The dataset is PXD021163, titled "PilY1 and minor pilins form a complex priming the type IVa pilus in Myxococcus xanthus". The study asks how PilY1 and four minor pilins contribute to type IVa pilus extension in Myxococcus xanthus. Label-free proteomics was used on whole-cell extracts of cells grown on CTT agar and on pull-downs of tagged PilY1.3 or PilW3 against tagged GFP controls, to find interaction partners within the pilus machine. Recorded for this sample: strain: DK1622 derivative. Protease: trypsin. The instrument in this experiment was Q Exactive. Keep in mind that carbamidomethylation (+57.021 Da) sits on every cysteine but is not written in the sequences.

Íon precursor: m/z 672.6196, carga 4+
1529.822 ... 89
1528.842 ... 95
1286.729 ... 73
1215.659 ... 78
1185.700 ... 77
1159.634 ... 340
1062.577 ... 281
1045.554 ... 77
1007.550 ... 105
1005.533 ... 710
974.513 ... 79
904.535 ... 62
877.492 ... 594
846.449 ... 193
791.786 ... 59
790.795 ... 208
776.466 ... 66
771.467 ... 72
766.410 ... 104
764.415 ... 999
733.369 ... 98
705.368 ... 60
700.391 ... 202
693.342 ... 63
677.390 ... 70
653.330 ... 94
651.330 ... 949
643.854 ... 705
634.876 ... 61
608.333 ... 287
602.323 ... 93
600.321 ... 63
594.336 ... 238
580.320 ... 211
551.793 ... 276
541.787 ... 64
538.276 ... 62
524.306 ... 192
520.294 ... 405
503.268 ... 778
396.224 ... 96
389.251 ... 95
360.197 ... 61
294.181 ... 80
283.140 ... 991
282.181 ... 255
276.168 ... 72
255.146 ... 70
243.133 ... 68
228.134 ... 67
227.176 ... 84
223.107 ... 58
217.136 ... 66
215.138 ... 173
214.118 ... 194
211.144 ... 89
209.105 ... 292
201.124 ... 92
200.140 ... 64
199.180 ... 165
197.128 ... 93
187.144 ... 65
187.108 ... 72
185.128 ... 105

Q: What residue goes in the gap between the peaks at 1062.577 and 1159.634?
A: The spacing of 97.057 matches proline (P), whose residue mass is 97.053.

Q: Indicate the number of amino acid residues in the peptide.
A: 24 residues in total.

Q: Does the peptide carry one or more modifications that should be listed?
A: No, none to report.

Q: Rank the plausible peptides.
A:
1. AHFTVHALQPIALEPGQLLMMTIR - confident

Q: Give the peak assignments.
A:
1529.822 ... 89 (unassigned)
1528.842 ... 95 (b14+)
1286.729 ... 73 (unassigned)
1215.659 ... 78 (b11+)
1185.700 ... 77 (unassigned)
1159.634 ... 340 (y10+)
1062.577 ... 281 (y9+)
1045.554 ... 77 (y9-NH3+)
1007.550 ... 105 (unassigned)
1005.533 ... 710 (b9+)
974.513 ... 79 (unassigned)
904.535 ... 62 (unassigned)
877.492 ... 594 (y7+)
846.449 ... 193 (unassigned)
791.786 ... 59 (unassigned)
790.795 ... 208 (unassigned)
776.466 ... 66 (unassigned)
771.467 ... 72 (unassigned)
766.410 ... 104 (unassigned)
764.415 ... 999 (y6+)
733.369 ... 98 (unassigned)
705.368 ... 60 (unassigned)
700.391 ... 202 (b13++)
693.342 ... 63 (b6+)
677.390 ... 70 (unassigned)
653.330 ... 94 (unassigned)
651.330 ... 949 (y5+)
643.854 ... 705 (b12++)
634.876 ... 61 (unassigned)
608.333 ... 287 (b11++)
602.323 ... 93 (unassigned)
600.321 ... 63 (unassigned)
594.336 ... 238 (unassigned)
580.320 ... 211 (y10++)
551.793 ... 276 (b10++)
541.787 ... 64 (unassigned)
538.276 ... 62 (b5-H2O+)
524.306 ... 192 (int. PIALE)
520.294 ... 405 (y4+)
503.268 ... 778 (b9++)
396.224 ... 96 (int. PGQL)
389.251 ... 95 (y3+)
360.197 ... 61 (unassigned)
294.181 ... 80 (unassigned)
283.140 ... 991 (int. PGQ)
282.181 ... 255 (int. PIA)
276.168 ... 72 (unassigned)
255.146 ... 70 (unassigned)
243.133 ... 68 (int. LE)
228.134 ... 67 (unassigned)
227.176 ... 84 (int. LL)
223.107 ... 58 (unassigned)
217.136 ... 66 (unassigned)
215.138 ... 173 (int. TI)
214.118 ... 194 (unassigned)
211.144 ... 89 (int. PI)
209.105 ... 292 (b2+)
201.124 ... 92 (int. TV)
200.140 ... 64 (unassigned)
199.180 ... 165 (int. LL-CO)
197.128 ... 93 (int. TI-H2O)
187.144 ... 65 (int. TI-CO)
187.108 ... 72 (unassigned)
185.128 ... 105 (int. AL)

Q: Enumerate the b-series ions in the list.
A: b2, b6, b9, b10, b11, b12, b13 and b14.

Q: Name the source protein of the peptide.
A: Oxidoreductase alpha (Molybdopterin) subunit (MXAN_4341, Q1D4A9), residues 650 to 673.

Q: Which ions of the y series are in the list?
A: y3, y4, y5, y6, y7, y9 and y10.

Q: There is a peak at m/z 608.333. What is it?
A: Peak m/z 608.333 -> b11++: the first 11 residues (AHFTVHALQPI), charge 2+.